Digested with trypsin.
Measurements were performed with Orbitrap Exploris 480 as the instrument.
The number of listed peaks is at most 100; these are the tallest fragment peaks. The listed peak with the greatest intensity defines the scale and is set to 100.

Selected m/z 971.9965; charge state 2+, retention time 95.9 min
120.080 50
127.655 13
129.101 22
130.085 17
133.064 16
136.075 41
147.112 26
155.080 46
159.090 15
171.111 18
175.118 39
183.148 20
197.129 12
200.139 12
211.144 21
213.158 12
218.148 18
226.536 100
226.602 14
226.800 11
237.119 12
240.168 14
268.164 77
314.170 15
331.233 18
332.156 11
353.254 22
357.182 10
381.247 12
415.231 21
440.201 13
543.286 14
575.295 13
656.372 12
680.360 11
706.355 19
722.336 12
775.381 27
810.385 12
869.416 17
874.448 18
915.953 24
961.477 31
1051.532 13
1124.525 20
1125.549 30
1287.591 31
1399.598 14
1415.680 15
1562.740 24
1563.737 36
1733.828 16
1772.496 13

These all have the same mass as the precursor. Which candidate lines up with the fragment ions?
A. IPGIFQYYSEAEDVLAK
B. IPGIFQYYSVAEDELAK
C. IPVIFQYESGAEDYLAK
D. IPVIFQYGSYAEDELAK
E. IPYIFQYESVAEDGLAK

B, IPGIFQYYSVAEDELAK. Looking at matched b and y ions, we get 13 for A, 15 for B, 4 for C, 6 for D and 4 for E.

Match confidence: 99%
Annotated peaks:
imm. F	120.080
y1-H2O+	129.101
y1-NH3+	130.085
imm. Y	136.075
y1+	147.112
internal PG	155.080
internal GI	171.111
a2+	183.148
y2-H2O+	200.139
b2+	211.144
y2+	218.148
a3+	240.168
b3+	268.164
internal ELA	314.170
y3+	331.233
a4+	353.254
b4+	381.247
internal PGIF	415.231
internal PGIFQ	543.286
y5+	575.295
b6+	656.372
internal PGIFQY	706.355
y7+	775.381
y8+	874.448
y9+	961.477
b9-H2O+	1051.532
y10+	1124.525
y11+	1287.591
y12+	1415.680
y13+	1562.740
y13+ iso1	1563.737